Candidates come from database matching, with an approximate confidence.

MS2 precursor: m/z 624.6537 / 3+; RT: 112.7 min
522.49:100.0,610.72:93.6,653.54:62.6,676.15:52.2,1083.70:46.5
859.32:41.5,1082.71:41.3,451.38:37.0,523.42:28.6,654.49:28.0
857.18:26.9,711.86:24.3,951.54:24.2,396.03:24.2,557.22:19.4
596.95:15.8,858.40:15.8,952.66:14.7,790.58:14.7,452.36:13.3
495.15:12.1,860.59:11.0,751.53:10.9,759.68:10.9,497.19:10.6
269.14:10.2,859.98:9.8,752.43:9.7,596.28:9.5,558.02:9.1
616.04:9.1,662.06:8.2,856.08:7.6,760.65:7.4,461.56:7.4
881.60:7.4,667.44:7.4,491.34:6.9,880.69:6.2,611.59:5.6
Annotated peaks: 451.38 y1 | 522.49 y2 | 653.54 y3 | 790.58 y4 | 396.03 y4^2+ | 497.19 y6^2+ | 491.34 b1 | 751.53 b3 | 880.69 b4 | 951.54 b5 | 1082.71 b6 | 610.72 b7^2+ | 676.15 b8^2+ | 452.36 y1 13C | 523.42 y2 13C | 654.49 y3 13C | 952.66 b5 13C
First choice: (tmtpro)-WMEEAMHMAK(tmtpro) (confident)
Mods: a TMTpro tag on the N-terminus and a TMTpro tag on K10
Error: +0.2 ppm
Bond coverage: 8 of 9
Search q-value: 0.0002
Taxon: Homo sapiens
Measured neutral mass: 1870.939 Da

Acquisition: The biological source of the sample is Homo sapiens. Proteome integral solubility alteration (PISA) thermal stability assays were used to find proteins whose thermostability changes with calcium, across human cell lysate, yeast lysate and mouse mitochondria. In these runs, HEK293T lysates treated with EGTA, calcium, magnesium or calcium plus magnesium were heated over a 42-62 °C gradient, and the soluble fractions were TMTpro-multiplexed and fractionated. Conditions of this sample: strain: HEK293T; material: cell lysate, soluble fraction after heating; treatment: thermal gradient 42-62 °C (PISA). The digest was prepared with trypsin. These are CID spectra acquired on Orbitrap Eclipse. Fragment tolerance: 0.5 m/z.